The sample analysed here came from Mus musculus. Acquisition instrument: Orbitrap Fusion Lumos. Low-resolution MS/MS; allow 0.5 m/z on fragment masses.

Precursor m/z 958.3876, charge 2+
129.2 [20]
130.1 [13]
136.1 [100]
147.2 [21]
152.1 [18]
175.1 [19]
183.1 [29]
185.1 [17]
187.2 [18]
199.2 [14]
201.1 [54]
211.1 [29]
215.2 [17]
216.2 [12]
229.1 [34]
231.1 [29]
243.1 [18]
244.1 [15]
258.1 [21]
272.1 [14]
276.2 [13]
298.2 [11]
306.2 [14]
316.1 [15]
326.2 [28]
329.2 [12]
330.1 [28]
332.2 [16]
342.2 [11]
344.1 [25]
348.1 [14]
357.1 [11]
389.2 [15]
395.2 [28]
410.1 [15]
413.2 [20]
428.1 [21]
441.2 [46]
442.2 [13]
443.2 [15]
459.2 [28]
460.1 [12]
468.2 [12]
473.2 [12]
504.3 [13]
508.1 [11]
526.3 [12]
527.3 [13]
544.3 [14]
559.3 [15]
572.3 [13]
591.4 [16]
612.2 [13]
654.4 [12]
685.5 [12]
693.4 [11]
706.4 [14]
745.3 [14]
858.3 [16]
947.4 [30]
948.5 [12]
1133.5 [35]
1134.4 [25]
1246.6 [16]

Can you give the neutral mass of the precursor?
1914.761 Da, obtained as 2 × (m/z − 1.00728).

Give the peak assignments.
[(201.1, "a2"), (441.2, "b4-H2O"), (1133.5, "y11-H3PO4"), (229.1, "b2"), (947.4, "y9-H3PO4"), (211.1, "b2-H2O"), (459.2, "b4"), (326.2, "b3-H2O"), (1134.4, "y11-H3PO4 isotope"), (344.1, "b3"), (258.1, "y2-H2O"), (147.2, "y1"), (129.2, "y1-H2O"), (591.4, "y5"), (1246.6, "y12-H3PO4"), (316.1, "a3"), (389.2, "y3"), (544.3, "a5"), (706.4, "y6"), (442.2, "b4-H2O isotope"), (504.3, "y4"), (572.3, "b5"), (276.2, "y2"), (948.5, "y9-H3PO4 isotope"), (685.5, "b6")]

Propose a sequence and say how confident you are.
1. EVDDILGEGS(ph)DDSDIEK - 0.98